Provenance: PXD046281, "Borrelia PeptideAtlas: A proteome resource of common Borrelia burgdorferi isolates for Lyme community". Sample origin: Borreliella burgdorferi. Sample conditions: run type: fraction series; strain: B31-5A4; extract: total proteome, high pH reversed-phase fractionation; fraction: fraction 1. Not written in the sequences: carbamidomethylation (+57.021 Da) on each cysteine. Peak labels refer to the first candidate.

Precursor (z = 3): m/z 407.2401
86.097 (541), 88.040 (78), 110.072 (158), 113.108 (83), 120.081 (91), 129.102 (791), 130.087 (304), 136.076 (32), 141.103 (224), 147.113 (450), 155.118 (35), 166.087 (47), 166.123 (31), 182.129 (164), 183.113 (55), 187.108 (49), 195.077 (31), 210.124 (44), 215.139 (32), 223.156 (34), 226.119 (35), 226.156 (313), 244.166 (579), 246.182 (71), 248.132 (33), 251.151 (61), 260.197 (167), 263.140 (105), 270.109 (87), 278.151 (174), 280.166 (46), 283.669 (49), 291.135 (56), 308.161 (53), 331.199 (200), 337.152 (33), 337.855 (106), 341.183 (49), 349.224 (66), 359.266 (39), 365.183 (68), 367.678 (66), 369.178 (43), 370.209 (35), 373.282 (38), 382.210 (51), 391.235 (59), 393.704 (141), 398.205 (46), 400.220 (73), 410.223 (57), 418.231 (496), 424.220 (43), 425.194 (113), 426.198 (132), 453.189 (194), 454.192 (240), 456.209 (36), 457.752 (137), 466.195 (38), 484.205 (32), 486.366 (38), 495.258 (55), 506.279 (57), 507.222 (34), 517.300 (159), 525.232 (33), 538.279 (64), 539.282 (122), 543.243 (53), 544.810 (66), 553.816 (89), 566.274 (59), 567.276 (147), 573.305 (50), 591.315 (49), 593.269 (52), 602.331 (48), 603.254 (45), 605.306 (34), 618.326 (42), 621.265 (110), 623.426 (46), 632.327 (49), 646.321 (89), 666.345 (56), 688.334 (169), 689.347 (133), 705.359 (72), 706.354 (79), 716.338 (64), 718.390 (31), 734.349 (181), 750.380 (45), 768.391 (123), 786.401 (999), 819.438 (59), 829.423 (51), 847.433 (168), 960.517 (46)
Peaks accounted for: 147.113 [y1]; 260.197 [y2]; 373.282 [y3]; 486.366 [y4]; 621.265 [b5]; 734.349 [b6]; 367.678 [b6++]; 847.433 [b7]; 424.220 [b7++]; 960.517 [b8]; 129.102 [y1-H2O]; 130.087 [y1-NH3]; 603.254 [b5-H2O]; 716.338 [b6-H2O]; 829.423 [b7-H2O]; 88.040 [a1]; 593.269 [a5]; 706.354 [a6]; 819.438 [a7]; 86.097 [L/I immonium]; 120.081 [F immonium]
Best candidate: N[Deamidated]RSFDLIIIK
Posterior probability: 0.99
Calculated monoisotopic mass: 1218.6972 Da
Precursor error: +1.0 ppm
Share of listed intensity explained: 30%
Bonds covered: 5 of 9